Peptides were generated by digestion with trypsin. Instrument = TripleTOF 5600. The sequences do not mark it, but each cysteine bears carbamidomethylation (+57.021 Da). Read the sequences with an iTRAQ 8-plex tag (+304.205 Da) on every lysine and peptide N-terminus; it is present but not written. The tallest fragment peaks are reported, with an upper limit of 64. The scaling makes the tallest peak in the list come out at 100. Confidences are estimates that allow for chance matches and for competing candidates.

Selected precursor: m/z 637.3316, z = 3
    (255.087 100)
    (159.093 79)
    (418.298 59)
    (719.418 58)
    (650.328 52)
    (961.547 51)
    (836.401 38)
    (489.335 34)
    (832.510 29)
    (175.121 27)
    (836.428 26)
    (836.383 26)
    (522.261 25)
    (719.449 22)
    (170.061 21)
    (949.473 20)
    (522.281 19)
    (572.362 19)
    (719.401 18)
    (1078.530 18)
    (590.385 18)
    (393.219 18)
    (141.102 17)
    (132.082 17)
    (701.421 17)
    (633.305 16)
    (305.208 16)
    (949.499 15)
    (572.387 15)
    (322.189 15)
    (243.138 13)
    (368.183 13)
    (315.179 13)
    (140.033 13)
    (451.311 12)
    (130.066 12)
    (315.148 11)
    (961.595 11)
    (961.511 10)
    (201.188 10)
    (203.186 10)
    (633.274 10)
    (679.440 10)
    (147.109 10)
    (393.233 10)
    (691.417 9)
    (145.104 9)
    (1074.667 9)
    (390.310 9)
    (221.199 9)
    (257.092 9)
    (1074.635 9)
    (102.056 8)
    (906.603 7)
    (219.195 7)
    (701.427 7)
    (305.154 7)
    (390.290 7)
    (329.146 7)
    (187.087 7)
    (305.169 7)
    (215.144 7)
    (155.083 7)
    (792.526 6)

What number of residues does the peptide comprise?
Number of residues: 13.

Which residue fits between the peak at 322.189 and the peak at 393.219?
They sit 71.030 apart, and that matches alanine (A) (residue mass 71.037).

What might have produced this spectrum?
IATELELWQEAFR
How sure: high, 99%

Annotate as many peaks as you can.
175.121 -> y1; 322.189 -> y2; 393.219 -> y3; 522.261 -> y4; 650.328 -> y5; 836.401 -> y6; 949.499 -> y7; 1078.530 -> y8; 418.298 -> b1; 489.335 -> b2; 590.385 -> b3; 719.418 -> b4; 832.510 -> b5; 961.547 -> b6; 1074.635 -> b7; 633.305 -> y5-NH3; 572.362 -> b3-H2O; 701.421 -> b4-H2O; 315.148 -> internal WQ; 329.146 -> internal QEA; 102.056 -> immonium E; 159.093 -> immonium W

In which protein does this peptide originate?
Eukaryotic translation initiation factor 3 subunit A (Ahy_B06g081995, A0A444YMJ1), residues 240 to 252.

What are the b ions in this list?
b1, b2, b3, b4, b5, b6 and b7.

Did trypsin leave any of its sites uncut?
No.